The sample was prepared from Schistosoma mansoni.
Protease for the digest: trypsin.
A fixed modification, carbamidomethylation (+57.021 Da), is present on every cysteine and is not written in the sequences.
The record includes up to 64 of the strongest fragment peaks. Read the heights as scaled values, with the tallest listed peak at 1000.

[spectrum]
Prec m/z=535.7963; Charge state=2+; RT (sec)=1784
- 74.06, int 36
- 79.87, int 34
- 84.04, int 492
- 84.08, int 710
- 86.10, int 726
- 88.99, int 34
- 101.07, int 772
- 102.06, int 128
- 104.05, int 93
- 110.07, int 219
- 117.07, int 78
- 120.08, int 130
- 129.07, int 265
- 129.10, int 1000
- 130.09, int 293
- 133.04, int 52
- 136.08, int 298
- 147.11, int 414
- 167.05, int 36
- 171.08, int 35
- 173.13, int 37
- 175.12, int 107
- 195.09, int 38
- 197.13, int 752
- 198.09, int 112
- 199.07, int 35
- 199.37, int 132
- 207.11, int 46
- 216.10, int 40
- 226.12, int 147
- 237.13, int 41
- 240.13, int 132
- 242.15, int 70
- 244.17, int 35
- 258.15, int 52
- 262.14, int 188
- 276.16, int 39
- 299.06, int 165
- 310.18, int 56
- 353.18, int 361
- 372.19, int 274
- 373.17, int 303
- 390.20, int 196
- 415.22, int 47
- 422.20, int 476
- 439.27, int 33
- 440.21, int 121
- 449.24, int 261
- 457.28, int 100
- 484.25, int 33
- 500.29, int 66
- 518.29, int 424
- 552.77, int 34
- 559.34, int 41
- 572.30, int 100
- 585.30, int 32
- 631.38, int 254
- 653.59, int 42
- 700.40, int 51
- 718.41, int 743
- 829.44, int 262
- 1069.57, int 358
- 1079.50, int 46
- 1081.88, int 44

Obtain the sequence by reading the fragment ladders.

Precursor: m/z 535.7963; charge: 2+; neutral mass: 1069.578 Da.

Here is the y series, read from the C-terminus and starting from water plus a proton (19.018):
y1 147.11: +128.09 = K
y2 262.14: +115.03 = D
y3 390.20: +128.06 = Q
y4 518.29: +128.09 = K
y5 631.38: +113.09 = L/I
y6 718.41: +87.03 = S
Gap from the last y ion to MH+: 352.18 = a stretch of undetermined residues

In the b series, reading runs from the N-terminus and begins at a proton (1.007):
b ion 353.18: +352.17 = a stretch of undetermined residues
b ion 440.21: +87.03 = S

Reading, N- to C-terminus: <gap 352.17>SLKQDK (unresolved stretches are given as masses). Each L may be isoleucine.

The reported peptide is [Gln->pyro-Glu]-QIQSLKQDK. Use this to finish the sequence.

The gap of 352.17 is [Gln->pyro-Glu]-QIQ, calculated 352.175.
Calculated mass 1069.577 Da; observed 1069.578 Da.

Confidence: 99%
Fragment annotation:
m/z 147.11: y1
m/z 262.14: y2
m/z 390.20: y3
m/z 518.29: y4
m/z 631.38: y5
m/z 718.41: y6
m/z 353.18: b3
m/z 440.21: b4
m/z 129.10: y1-H2O
m/z 130.09: y1-NH3
m/z 372.19: y3-H2O
m/z 373.17: y3-NH3
m/z 500.29: y4-H2O
m/z 700.40: y6-H2O
m/z 829.44: y7-NH3
m/z 415.22: y7-NH3²⁺
m/z 207.11: b2-H2O
m/z 422.20: b4-H2O
m/z 84.04: a1
m/z 197.13: a2
m/z 198.09: internal-QS-H2O
m/z 216.10: internal-QS
m/z 242.15: internal-IQ
m/z 457.28: internal-QSLK
m/z 84.08: imm. K-NH3
m/z 86.10: imm. L/I
m/z 101.07: imm. Q